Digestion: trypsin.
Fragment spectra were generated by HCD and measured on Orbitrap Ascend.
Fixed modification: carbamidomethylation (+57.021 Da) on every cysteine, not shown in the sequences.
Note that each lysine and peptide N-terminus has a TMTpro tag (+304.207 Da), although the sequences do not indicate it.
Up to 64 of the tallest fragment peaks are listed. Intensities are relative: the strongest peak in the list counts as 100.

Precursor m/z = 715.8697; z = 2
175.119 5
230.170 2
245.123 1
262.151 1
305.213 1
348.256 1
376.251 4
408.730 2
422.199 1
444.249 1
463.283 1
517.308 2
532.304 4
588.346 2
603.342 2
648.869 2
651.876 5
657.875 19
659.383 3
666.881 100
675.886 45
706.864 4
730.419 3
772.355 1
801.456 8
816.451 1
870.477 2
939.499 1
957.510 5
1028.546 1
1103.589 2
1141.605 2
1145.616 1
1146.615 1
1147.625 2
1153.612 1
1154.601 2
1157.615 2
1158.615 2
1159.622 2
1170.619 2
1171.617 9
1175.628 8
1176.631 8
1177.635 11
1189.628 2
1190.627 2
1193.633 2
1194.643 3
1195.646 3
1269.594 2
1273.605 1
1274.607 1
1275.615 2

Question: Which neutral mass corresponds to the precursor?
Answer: It is 1429.725 Da, since (m/z − 1.00728) × 2 gives that value.

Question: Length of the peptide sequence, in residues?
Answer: Number of residues: 12.

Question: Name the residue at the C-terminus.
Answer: R, arginine.

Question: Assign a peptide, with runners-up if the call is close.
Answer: ASS(+79.97)AAAAAALSR
Confidence: high

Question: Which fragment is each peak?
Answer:
175.12 → y1
245.12 → y2-NH3
262.15 → y2
305.21 → cleaved tag
348.26 → a1
376.25 → b1
463.28 → b2
517.31 → y5
532.30 → b3-H3PO4
588.35 → y6
603.34 → b4-H3PO4
659.38 → y7
666.88 → parent-H3PO4++
706.86 → parent-H2O++
730.42 → y8
772.36 → b5
801.46 → y9
816.45 → b7-H3PO4
870.48 → y10-H3PO4
957.51 → y11-H3PO4

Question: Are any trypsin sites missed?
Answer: Missed cleavages: none.

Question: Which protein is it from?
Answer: E3 ubiquitin-protein ligase RNF169 (RNF169, Q8NCN4), residues 10 to 21.

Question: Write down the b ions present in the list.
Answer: b1, b2 and b5.